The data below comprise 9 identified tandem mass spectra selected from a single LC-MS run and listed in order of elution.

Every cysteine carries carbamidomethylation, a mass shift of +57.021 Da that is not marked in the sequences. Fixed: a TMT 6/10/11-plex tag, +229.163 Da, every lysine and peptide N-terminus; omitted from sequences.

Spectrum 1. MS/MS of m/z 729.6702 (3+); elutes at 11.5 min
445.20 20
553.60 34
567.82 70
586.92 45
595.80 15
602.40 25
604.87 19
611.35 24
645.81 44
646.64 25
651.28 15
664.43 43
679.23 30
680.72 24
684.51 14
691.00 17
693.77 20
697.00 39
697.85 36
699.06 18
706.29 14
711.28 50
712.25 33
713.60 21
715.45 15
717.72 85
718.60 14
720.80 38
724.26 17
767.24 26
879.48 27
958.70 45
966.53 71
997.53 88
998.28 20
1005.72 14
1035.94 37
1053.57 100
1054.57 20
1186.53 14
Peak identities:
879.48 → y8
966.53 → y9 +S
1053.57 → y10 +S
595.80 → y11 2+ +H
997.53 → b8
567.82 → b9 2+ +H
611.35 → b10 2+ +S
958.70 → b17 2+
715.45 → y7-NH3
602.40 → b10-H2O 2+
645.81 → b11-H2O 2+
1054.57 → y10 M+1
ID: TSSSSCSAHSSFSSTGQPR [90%]
Calculated monoisotopic mass: 2185.9861 Da | Precursor mass error: +1.2 ppm | Protein: Rho guanine nucleotide exchange factor 6 (ARHGEF6, Q15052) | Protein positions: 559-577 | Neutral mass: 2185.989 Da

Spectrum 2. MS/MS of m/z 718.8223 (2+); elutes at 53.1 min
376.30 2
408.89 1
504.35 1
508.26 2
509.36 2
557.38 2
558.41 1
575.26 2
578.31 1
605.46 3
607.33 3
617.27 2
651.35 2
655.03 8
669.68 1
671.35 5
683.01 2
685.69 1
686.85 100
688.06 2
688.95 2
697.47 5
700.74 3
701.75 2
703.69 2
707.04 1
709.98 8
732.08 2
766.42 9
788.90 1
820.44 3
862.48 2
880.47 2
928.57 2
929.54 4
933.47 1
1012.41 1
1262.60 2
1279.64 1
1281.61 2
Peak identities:
671.35 → y4
651.35 → b3 +YEE
766.42 → b4 +D
709.98 → precursor-H2O 2+
ID: YEEDM(+15.99)YWR [90%]
Calculated monoisotopic mass: 1435.6281 Da | Precursor mass error: +1.3 ppm | Protein: Zinc finger RNA-binding protein (ZFR, Q96KR1) | Protein positions: 662-669 | Neutral mass: 1435.630 Da

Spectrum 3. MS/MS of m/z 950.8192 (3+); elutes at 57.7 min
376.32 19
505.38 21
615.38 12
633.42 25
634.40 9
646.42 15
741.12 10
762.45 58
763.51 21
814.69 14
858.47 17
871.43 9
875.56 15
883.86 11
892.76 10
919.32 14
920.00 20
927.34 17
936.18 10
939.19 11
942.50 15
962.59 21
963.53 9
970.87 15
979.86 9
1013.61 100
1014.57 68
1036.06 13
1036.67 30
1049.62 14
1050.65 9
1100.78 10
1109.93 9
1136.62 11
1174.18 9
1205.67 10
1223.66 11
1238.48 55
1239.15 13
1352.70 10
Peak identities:
376.32 → y1 +K
505.38 → y2 +E
633.42 → y3 +Q
762.45 → y4 +E
875.56 → y5 +I
962.59 → y6 +S
1049.62 → y7 +S
1136.62 → y8 +S
1223.66 → y9 +S
1352.70 → y10 +E
646.42 → b4
942.50 → b7 +PQA
1013.61 → b8 +A
814.69 → b14 2+
1109.93 → b20 2+
1238.48 → b22 2+ +QE
615.38 → y3-H2O
1205.67 → y9-H2O
741.12 → b13-H2O 2+
936.18 → b17-H2O 2+
1036.06 → b19-H2O 2+
1100.78 → b20-H2O 2+
871.43 → b6 or y14 2+
634.40 → y3 M+1
763.51 → y4 M+1
963.53 → y6 M+1
1014.57 → b8 M+1
1050.65 → y7 M+1
ID: SQNSPQAAPTSSLESSSSIEQEK [99%]
Calculated monoisotopic mass: 2849.4296 Da | Precursor mass error: +2.2 ppm | Protein: Myotubularin-related protein 13 (SBF2, Q86WG5) | Protein positions: 1211-1233 | Neutral mass: 2849.436 Da

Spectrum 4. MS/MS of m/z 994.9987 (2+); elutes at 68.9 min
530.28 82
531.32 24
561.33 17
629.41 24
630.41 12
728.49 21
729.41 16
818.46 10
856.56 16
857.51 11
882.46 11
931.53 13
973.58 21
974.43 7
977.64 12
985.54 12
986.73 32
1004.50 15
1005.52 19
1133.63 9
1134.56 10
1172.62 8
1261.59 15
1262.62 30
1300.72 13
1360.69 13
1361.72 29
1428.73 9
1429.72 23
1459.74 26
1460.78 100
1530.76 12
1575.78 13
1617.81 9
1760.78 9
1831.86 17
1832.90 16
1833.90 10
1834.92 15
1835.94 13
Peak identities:
561.33 → y5
818.46 → y7 +QE
1004.50 → y8 +W
1133.63 → y9 +E
1261.59 → y10 +Q
1360.69 → y11 +V
1459.74 → y12 +V
530.28 → b3 +GQD
629.41 → b4 +V
728.49 → b5 +V
856.56 → b6 +Q
985.54 → b7 +E
1428.73 → b10 +WQE
531.32 → b3 M+1
630.41 → b4 M+1
857.51 → b6 M+1
ID: GQDVVQEWQETSPTR [99%]
Calculated monoisotopic mass: 1987.9802 Da | Precursor mass error: +1.3 ppm | Protein: Microtubule-associated protein 1A (MAP1A, P78559) | Protein positions: 1643-1657 | Neutral mass: 1987.983 Da

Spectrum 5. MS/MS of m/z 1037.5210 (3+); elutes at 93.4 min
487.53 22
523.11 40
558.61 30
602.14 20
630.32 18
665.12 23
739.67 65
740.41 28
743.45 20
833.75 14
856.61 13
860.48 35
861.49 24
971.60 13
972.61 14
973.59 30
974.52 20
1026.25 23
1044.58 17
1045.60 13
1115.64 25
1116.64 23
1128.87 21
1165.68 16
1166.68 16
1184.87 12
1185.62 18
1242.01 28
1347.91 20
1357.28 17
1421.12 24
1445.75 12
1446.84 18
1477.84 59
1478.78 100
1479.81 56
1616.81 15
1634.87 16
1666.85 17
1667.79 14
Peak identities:
630.32 → y5
743.45 → y6 +I
856.61 → y7 +I
971.60 → y8 +D
1165.68 → y10 +GH
1477.84 → y14
739.67 → y14 2+
833.75 → y16 2+ +ST
860.48 → b6
973.59 → b7 +L
1044.58 → b8 +A
523.11 → b8 2+
1115.64 → b9 +A
1445.75 → b13
1184.87 → b23 2+
861.49 → b6 M+1
974.52 → b7 M+1
1045.60 → b8 M+1
ID: DEISGELAASSGVSTPGSAGHDIITEQPR [90%]
Calculated monoisotopic mass: 3109.5367 Da | Precursor mass error: +1.5 ppm | Protein: Huntingtin (HTT, P42858) | Protein positions: 472-500 | Neutral mass: 3109.541 Da

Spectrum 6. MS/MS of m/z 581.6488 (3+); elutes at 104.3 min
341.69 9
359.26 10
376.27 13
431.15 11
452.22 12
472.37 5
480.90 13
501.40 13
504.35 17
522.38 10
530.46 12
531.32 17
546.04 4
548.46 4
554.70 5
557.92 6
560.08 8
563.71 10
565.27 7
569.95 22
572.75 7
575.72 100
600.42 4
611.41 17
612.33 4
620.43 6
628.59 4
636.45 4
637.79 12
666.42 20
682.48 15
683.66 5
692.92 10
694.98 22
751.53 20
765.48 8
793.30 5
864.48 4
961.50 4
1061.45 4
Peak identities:
359.26 → y3 +SPR
472.37 → y4 +L
682.48 → y6 +PL
341.69 → y6 2+
600.42 → b3 +QLE
1061.45 → b7
531.32 → b7 2+
636.45 → b9 2+ +PL
692.92 → b10 2+ +L
376.27 → y7-H2O 2+
522.38 → b7-H2O 2+
575.72 → precursor-H2O 3+
683.66 → y6 M+1
ID: QLEMENSPLLSPR [99%]
Calculated monoisotopic mass: 1741.9236 Da | Precursor mass error: +0.6 ppm | Protein: Band 4.1-like protein 5 (EPB41L5, Q9HCM4) | Protein positions: 511-523 | Neutral mass: 1741.925 Da

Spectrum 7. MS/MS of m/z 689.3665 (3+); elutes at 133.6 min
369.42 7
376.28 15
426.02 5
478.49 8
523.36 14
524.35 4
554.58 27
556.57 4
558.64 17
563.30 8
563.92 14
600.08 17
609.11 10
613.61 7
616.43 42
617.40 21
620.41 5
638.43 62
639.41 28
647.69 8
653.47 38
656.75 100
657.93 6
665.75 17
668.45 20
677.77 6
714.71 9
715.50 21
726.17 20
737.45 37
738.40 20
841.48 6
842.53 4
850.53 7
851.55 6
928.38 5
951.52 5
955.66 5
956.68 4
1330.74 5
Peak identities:
376.28 → y1 +K
523.36 → y2 +M(+15.99)
638.43 → y3 +D
737.45 → y4 +V
369.42 → y4 2+
850.53 → y5 +L
426.02 → y5 2+
951.52 → y6 +T
556.57 → y7 2+ +C
613.61 → y8 2+ +N
726.17 → y10 2+ +PQ
616.43 → b3 +SWL
841.48 → b5 +PQ
955.66 → b6 +N
478.49 → b6 2+
558.64 → b7 2+ +C
609.11 → b8 2+ +T
665.75 → b9 2+ +L
714.71 → b10 2+ +V
620.41 → y3-H2O
668.45 → y9-H2O 2+
600.08 → b8-H2O 2+
656.75 → b9-H2O 2+
524.35 → y2 M+1
617.40 → b3 M+1
639.41 → y3 M+1
738.40 → y4 M+1
842.53 → b5 M+1
ID: SWLPQNCTLVDM(+15.99)K [99%]
Calculated monoisotopic mass: 2065.0742 Da | Precursor mass error: +1.7 ppm | Protein: Bifunctional phosphoribosylaminoimidazole carboxylase/phosphoribosylaminoimidazole succinocarboxamide synthetase (PAICS, P22234) | Protein positions: 179-191 | Neutral mass: 2065.078 Da

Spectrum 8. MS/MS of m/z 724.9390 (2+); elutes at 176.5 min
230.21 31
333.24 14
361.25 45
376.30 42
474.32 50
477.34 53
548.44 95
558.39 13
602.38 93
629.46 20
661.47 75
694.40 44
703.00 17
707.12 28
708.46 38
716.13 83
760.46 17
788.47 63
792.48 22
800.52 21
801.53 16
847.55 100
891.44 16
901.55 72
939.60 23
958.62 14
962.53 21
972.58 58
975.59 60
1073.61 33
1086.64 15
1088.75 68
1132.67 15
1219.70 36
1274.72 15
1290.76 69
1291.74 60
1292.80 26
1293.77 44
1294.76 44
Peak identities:
376.30 → y1 +K
477.34 → y2 +T
548.44 → y3 +A
661.47 → y4 +L
847.55 → y5 +W
975.59 → y6 +Q
1088.75 → y7 +L
361.25 → b1 +M
474.32 → b2 +L
602.38 → b3 +Q
788.47 → b4 +W
901.55 → b5 +L
972.58 → b6 +A
1073.61 → b7 +T
958.62 → y6-NH3
333.24 → a1
760.46 → a4
716.13 → precursor-H2O 2+
ID: MLQWLATK [99%]
Calculated monoisotopic mass: 1447.8627 Da | Precursor mass error: +0.5 ppm | Protein: Abasic site processing protein HMCES (HMCES, Q96FZ2) | Protein positions: 287-294 | Neutral mass: 1447.863 Da

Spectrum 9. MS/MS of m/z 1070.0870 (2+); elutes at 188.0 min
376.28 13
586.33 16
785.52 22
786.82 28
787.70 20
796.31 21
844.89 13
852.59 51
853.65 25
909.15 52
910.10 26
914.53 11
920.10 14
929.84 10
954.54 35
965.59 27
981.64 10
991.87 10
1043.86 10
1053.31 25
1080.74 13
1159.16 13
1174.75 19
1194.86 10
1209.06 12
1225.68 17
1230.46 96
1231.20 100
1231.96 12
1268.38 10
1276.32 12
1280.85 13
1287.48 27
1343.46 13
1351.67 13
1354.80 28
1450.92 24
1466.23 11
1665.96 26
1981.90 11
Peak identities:
376.28 → y1 +K
965.59 → y6
1225.68 → y8 +FL
1354.80 → y9 +E
1665.96 → y12 +PVD
785.52 → b5
914.53 → b6 +E
1174.75 → b8 +FL
ID: MLPVDEFLPVMFDK [90%]
Calculated monoisotopic mass: 2138.1562 Da | Precursor mass error: +1.5 ppm | Protein: Procollagen galactosyltransferase 1 (COLGALT1, Q8NBJ5) | Protein positions: 518-531 | Neutral mass: 2138.159 Da

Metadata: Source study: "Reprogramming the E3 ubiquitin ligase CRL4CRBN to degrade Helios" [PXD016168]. Taxonomy: Homo sapiens. Sample conditions: run type: fraction series; strain: Jurkat; material: cells; health: T-cell acute lymphoblastic leukemia cell line; time: 4 hours; tmt channels: vehicle (DMSO) x3, ALV1 1 µM, ALV2 1 µM; fraction: 8. The enzyme used for digestion was trypsin. Peptides were fragmented with CID and the spectra were recorded on Orbitrap Fusion Lumos. Low-resolution MS/MS; allow 0.5 m/z on fragment masses.